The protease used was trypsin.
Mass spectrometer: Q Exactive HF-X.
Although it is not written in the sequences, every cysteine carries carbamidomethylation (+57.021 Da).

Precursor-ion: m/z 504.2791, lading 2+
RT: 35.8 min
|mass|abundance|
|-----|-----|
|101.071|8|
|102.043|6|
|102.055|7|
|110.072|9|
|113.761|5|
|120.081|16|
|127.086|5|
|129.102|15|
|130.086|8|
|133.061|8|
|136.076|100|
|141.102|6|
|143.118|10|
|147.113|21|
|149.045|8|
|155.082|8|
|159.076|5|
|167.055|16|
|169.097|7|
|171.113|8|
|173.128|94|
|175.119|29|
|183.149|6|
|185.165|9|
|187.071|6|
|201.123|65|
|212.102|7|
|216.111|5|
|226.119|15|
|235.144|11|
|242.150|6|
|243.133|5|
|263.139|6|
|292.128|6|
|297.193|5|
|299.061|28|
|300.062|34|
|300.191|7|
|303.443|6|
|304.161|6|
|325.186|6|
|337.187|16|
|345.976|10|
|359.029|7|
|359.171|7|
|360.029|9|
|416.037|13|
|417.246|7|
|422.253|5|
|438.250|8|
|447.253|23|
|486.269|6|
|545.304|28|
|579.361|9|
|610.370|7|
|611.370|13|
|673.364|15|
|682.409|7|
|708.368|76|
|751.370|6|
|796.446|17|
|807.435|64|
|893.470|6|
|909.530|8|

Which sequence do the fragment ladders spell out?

The precursor has m/z 504.2791 and charge 2+, which gives a neutral mass of 1006.544 Da.

y ions in order from the C-terminus, measured from water plus a proton (19.018):
y1 175.119: +156.101 = R
y2 304.161: +129.042 = E
y3 417.246: +113.085 = L/I
y4 545.304: +128.058 = Q
y5 708.368: +163.064 = Y
y6 807.435: +99.067 = V
End of the y ladder to MH+: 200.12 = a gap consistent with L/I + S, or T + V

From a start of one proton (1.007), the b ions read from the N-terminal end:
b2 201.123: +200.116 = a gap consistent with L/I + S, or T + V
b3 300.191: +99.068 = V

So far the sequence reads <200.116>VYQLER, with masses in place of the unread parts. I and L are not distinguished.

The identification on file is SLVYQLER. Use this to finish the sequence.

- SL: calculated 200.116, observed 200.116
Calculated mass 1006.545 Da; observed 1006.544 Da.

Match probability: 99%
Peak annotations: 101.071 immonium Q, 102.055 immonium E, 136.076 immonium Y, 173.128 a2, 175.119 y1, 201.123 b2, 235.144 VY-CO internal, 242.150 QL internal, 243.133 LE internal, 263.139 VY internal, 292.128 YQ internal, 300.191 b3, 304.161 y2, 417.246 y3, 545.304 y4, 708.368 y5, 807.435 y6